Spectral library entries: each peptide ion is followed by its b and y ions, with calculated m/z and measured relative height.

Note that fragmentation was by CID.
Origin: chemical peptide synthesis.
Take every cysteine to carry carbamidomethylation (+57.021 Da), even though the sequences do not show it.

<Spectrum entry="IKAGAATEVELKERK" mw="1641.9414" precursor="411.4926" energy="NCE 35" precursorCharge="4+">
<data>
<pt mz="701.388" i="3" ion="y13^2"/>
<pt mz="665.870" i="3" ion="y12^2"/>
<pt mz="637.359" i="7" ion="y11^2"/>
<pt mz="613.367" i="4" ion="b7"/>
<pt mz="601.841" i="16" ion="y10^2"/>
<pt mz="566.322" i="65" ion="y9^2"/>
<pt mz="560.352" i="3" ion="y4"/>
<pt mz="542.306" i="3" ion="b11^2"/>
<pt mz="515.798" i="76" ion="y8^2"/>
<pt mz="512.319" i="17" ion="b6"/>
<pt mz="510.626" i="80" ion="y14^3"/>
<pt mz="499.619" i="65" ion="b14^3"/>
<pt mz="485.764" i="7" ion="b10^2"/>
<pt mz="467.928" i="32" ion="y13^3"/>
<pt mz="451.277" i="40" ion="y7^2"/>
<pt mz="441.282" i="11" ion="b5"/>
<pt mz="432.257" i="5" ion="y3"/>
<pt mz="425.242" i="1" ion="y11^3"/>
<pt mz="377.884" i="63" ion="y9^3"/>
<pt mz="371.708" i="15" ion="b8^2"/>
<pt mz="370.245" i="1" ion="b4"/>
<pt mz="344.201" i="1" ion="y8^3"/>
<pt mz="337.221" i="100" ion="y5^2"/>
<pt mz="313.223" i="3" ion="b3"/>
<pt mz="307.187" i="7" ion="b7^2"/>
<pt mz="303.214" i="3" ion="y2"/>
<pt mz="301.187" i="3" ion="y7^3"/>
<pt mz="280.679" i="1" ion="y4^2"/>
<pt mz="256.663" i="11" ion="b6^2"/>
<pt mz="242.186" i="25" ion="b2"/>
<pt mz="221.145" i="3" ion="b5^2"/>
</data>
</Spectrum>

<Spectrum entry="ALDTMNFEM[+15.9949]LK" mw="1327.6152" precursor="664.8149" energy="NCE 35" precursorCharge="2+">
<data>
<pt mz="1182.517" i="12" ion="b10"/>
<pt mz="1144.501" i="62" ion="y9"/>
<pt mz="1069.433" i="10" ion="b9"/>
<pt mz="1029.474" i="32" ion="y8"/>
<pt mz="928.427" i="42" ion="y7"/>
<pt mz="922.398" i="8" ion="b8"/>
<pt mz="797.386" i="100" ion="y6"/>
<pt mz="793.355" i="12" ion="b7"/>
<pt mz="683.343" i="36" ion="y5"/>
<pt mz="646.286" i="30" ion="b6"/>
<pt mz="629.296" i="22" ion="y10^2"/>
<pt mz="572.754" i="31" ion="y9^2"/>
<pt mz="536.275" i="40" ion="y4"/>
<pt mz="532.244" i="26" ion="b5"/>
<pt mz="515.241" i="9" ion="y8^2"/>
<pt mz="464.717" i="5" ion="y7^2"/>
<pt mz="407.232" i="19" ion="y3"/>
<pt mz="401.203" i="19" ion="b4"/>
<pt mz="399.197" i="2" ion="y6^2"/>
<pt mz="300.155" i="12" ion="b3"/>
<pt mz="260.197" i="8" ion="y2"/>
</data>
</Spectrum>

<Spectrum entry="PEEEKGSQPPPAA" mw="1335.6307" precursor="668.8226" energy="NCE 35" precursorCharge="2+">
<data>
<pt mz="1110.543" i="11" ion="y11"/>
<pt mz="1079.500" i="4" ion="b10"/>
<pt mz="982.448" i="14" ion="b9"/>
<pt mz="981.500" i="4" ion="y10"/>
<pt mz="885.395" i="100" ion="b8"/>
<pt mz="852.457" i="8" ion="y9"/>
<pt mz="757.336" i="2" ion="b7"/>
<pt mz="724.362" i="2" ion="y8"/>
<pt mz="624.299" i="32" ion="b12^2"/>
<pt mz="620.296" i="12" ion="y12^2"/>
<pt mz="613.283" i="11" ion="b5"/>
<pt mz="588.780" i="5" ion="b11^2"/>
<pt mz="580.309" i="4" ion="y6"/>
<pt mz="555.775" i="3" ion="y11^2"/>
<pt mz="540.254" i="6" ion="b10^2"/>
<pt mz="491.727" i="2" ion="b9^2"/>
<pt mz="491.254" i="2" ion="y10^2"/>
<pt mz="485.188" i="3" ion="b4"/>
<pt mz="452.250" i="86" ion="y5"/>
<pt mz="356.145" i="5" ion="b3"/>
<pt mz="355.198" i="21" ion="y4"/>
<pt mz="335.656" i="3" ion="b6^2"/>
<pt mz="258.145" i="13" ion="y3"/>
<pt mz="227.103" i="3" ion="b2"/>
</data>
</Spectrum>

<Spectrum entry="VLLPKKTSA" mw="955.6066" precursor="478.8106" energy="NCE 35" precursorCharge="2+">
<data>
<pt mz="857.545" i="1" ion="y8"/>
<pt mz="780.534" i="2" ion="b7"/>
<pt mz="744.461" i="30" ion="y7"/>
<pt mz="679.487" i="3" ion="b6"/>
<pt mz="631.377" i="100" ion="y6"/>
<pt mz="534.325" i="4" ion="y5"/>
<pt mz="434.287" i="7" ion="b8^2"/>
<pt mz="429.276" i="10" ion="y8^2"/>
<pt mz="406.230" i="4" ion="y4"/>
<pt mz="372.734" i="69" ion="y7^2"/>
<pt mz="326.244" i="9" ion="b3"/>
<pt mz="316.192" i="12" ion="y6^2"/>
<pt mz="213.160" i="42" ion="b2"/>
<pt mz="177.087" i="1" ion="y2"/>
</data>
</Spectrum>

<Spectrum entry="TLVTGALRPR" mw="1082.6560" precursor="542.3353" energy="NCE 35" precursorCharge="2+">
<data>
<pt mz="909.552" i="14" ion="b9"/>
<pt mz="869.532" i="35" ion="y8"/>
<pt mz="812.499" i="56" ion="b8"/>
<pt mz="770.463" i="95" ion="y7"/>
<pt mz="669.415" i="51" ion="y6"/>
<pt mz="656.398" i="4" ion="b7"/>
<pt mz="612.394" i="16" ion="y5"/>
<pt mz="491.811" i="19" ion="y9^2"/>
<pt mz="472.277" i="4" ion="b5"/>
<pt mz="455.279" i="5" ion="b9^2"/>
<pt mz="435.269" i="100" ion="y8^2"/>
<pt mz="428.273" i="16" ion="y3"/>
<pt mz="415.255" i="8" ion="b4"/>
<pt mz="406.753" i="3" ion="b8^2"/>
<pt mz="385.735" i="47" ion="y7^2"/>
<pt mz="335.211" i="15" ion="y6^2"/>
<pt mz="314.207" i="20" ion="b3"/>
<pt mz="306.701" i="4" ion="y5^2"/>
<pt mz="272.172" i="53" ion="y2"/>
<pt mz="215.139" i="71" ion="b2"/>
<pt mz="175.119" i="18" ion="y1"/>
</data>
</Spectrum>

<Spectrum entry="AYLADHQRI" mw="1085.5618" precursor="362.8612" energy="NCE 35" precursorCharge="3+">
<data>
<pt mz="508.270" i="7" ion="y8^2"/>
<pt mz="478.241" i="1" ion="b8^2"/>
<pt mz="426.738" i="100" ion="y7^2"/>
<pt mz="370.196" i="7" ion="y6^2"/>
<pt mz="348.192" i="3" ion="b3"/>
<pt mz="334.677" i="1" ion="y5^2"/>
<pt mz="277.164" i="2" ion="y4^2"/>
<pt mz="235.108" i="14" ion="b2"/>
<pt mz="208.634" i="2" ion="y3^2"/>
</data>
</Spectrum>

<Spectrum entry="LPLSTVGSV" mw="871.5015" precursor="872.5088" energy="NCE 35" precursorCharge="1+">
<data>
<pt mz="759.425" i="20" ion="y8"/>
<pt mz="755.430" i="29" ion="b8"/>
<pt mz="668.398" i="22" ion="b7"/>
<pt mz="662.372" i="11" ion="y7"/>
<pt mz="611.376" i="100" ion="b6"/>
<pt mz="549.288" i="19" ion="y6"/>
<pt mz="512.308" i="17" ion="b5"/>
<pt mz="462.256" i="13" ion="y5"/>
<pt mz="411.260" i="12" ion="b4"/>
<pt mz="361.208" i="4" ion="y4"/>
<pt mz="324.228" i="8" ion="b3"/>
<pt mz="262.140" i="1" ion="y3"/>
</data>
</Spectrum>

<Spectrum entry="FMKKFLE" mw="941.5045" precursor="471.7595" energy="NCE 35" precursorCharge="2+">
<data>
<pt mz="795.443" i="35" ion="y6"/>
<pt mz="682.375" i="9" ion="b5"/>
<pt mz="664.403" i="100" ion="y5"/>
<pt mz="536.308" i="21" ion="y4"/>
<pt mz="535.306" i="6" ion="b4"/>
<pt mz="408.213" i="4" ion="y3"/>
<pt mz="407.211" i="19" ion="b3"/>
<pt mz="398.233" i="55" ion="b6^2"/>
<pt mz="341.691" i="2" ion="b5^2"/>
<pt mz="332.705" i="7" ion="y5^2"/>
<pt mz="279.116" i="12" ion="b2"/>
<pt mz="261.145" i="12" ion="y2"/>
<pt mz="148.060" i="9" ion="y1"/>
</data>
</Spectrum>